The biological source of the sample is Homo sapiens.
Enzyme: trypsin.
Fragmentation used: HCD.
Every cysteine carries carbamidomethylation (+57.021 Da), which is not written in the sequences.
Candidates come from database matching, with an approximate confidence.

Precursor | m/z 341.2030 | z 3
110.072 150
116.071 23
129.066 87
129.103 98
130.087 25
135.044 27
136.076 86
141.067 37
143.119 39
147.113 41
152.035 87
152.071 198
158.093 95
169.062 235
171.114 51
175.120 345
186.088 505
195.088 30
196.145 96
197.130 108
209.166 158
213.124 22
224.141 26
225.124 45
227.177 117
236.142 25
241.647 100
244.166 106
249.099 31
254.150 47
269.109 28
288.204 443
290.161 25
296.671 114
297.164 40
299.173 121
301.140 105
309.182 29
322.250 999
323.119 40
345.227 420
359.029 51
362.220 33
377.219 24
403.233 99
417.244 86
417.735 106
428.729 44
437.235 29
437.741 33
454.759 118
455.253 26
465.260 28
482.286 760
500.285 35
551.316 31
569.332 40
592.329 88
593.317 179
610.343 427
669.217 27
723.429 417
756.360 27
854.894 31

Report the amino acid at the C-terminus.
Arginine, written R.

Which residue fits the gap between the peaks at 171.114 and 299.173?
Taking the difference yields 128.059, in agreement with glutamine (Q), residue mass 128.059.

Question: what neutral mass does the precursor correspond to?
That works out to 1020.587 Da: (m/z − 1.00728) × 3.

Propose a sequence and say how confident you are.
#1 LGQLQHGLR 99%

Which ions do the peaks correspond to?
110.072 -> Imm-H | 143.119 -> a2 | 158.093 -> y1-NH3 | 171.114 -> b2 | 175.120 -> y1 | 186.088 -> int(GQ) | 195.088 -> int(HG) | 241.647 -> y4^2+ | 288.204 -> y2 | 297.164 -> y5-NH3^2+ | 299.173 -> b3 | 345.227 -> y3 | 362.220 -> y6^2+ | 417.735 -> y7-NH3^2+ | 454.759 -> y8^2+ | 465.260 -> y4-NH3 | 482.286 -> y4 | 593.317 -> y5-NH3 | 610.343 -> y5 | 723.429 -> y6

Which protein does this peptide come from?
Centrosomal protein kizuna (KIZ, Q2M2Z5), residues 20 to 28.

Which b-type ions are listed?
b2 and b3.

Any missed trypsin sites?
None present.